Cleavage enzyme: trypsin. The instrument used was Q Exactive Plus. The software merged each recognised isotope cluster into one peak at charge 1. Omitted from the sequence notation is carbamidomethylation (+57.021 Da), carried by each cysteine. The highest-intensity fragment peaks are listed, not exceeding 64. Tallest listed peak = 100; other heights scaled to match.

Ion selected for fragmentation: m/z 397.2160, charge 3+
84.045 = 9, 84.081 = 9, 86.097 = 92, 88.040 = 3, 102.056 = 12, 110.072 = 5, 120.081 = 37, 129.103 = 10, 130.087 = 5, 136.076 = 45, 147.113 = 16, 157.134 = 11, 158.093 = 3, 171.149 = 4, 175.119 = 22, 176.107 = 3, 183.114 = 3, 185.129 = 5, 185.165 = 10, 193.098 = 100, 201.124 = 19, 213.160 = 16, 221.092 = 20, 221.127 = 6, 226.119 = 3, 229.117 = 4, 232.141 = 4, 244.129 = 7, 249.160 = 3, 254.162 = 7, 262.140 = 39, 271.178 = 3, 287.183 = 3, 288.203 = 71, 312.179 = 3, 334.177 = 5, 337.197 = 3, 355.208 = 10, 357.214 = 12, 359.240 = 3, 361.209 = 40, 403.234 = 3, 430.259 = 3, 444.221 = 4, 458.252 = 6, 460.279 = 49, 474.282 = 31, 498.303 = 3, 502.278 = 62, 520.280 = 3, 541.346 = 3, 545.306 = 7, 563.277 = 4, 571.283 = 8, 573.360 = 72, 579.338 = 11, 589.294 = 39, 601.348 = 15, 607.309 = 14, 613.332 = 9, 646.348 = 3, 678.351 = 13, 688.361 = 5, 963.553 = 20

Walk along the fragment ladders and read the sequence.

The neutral mass calculated from the precursor m/z 397.2160 and charge 3+ is 1188.626 Da.

y ladder as read from the C-terminus, with water plus a proton (19.018) as the base:
y1 175.119: +156.101 = R
y2 288.203: +113.084 = L/I
y3 403.234: +115.031 = D
y ion 589.294: +186.060 = a mass that would fit W, or A + D, or E + G
y ion 688.361: +99.067 = V
Taking the last y ion from MH+ leaves 501.27 = unidentified residues

Reading from the N-terminal end, the b series starts at a proton (1.007):
b2 254.162: +253.155 = a mass that would fit P + R
b3 355.208: +101.046 = T
b4 502.278: +147.070 = F
b5 601.348: +99.070 = V

Result: [253.155 Da]TFV[186.060 Da]DLR, incomplete where a mass is shown. I and L are not distinguished.

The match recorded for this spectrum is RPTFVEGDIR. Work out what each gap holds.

The gap of 253.155 is RP, calculated 253.154.
The gap of 186.060 is EG, calculated 186.064.
Its calculated mass is 1188.625 Da, and the precursor gives 1188.626.

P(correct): 0.99
Annotation:
y1	175.119
y2	288.203
y3	403.234
y5	589.294
y6	688.361
b2	254.162
b3	355.208
b4	502.278
b5	601.348
y1-NH3	158.093
y2-NH3	271.178
y5-H2O	571.283
b3-H2O	337.197
a4	474.282
immonium E-H2O	84.045
immonium L/I	86.097
immonium D	88.040
immonium E	102.056
immonium F	120.081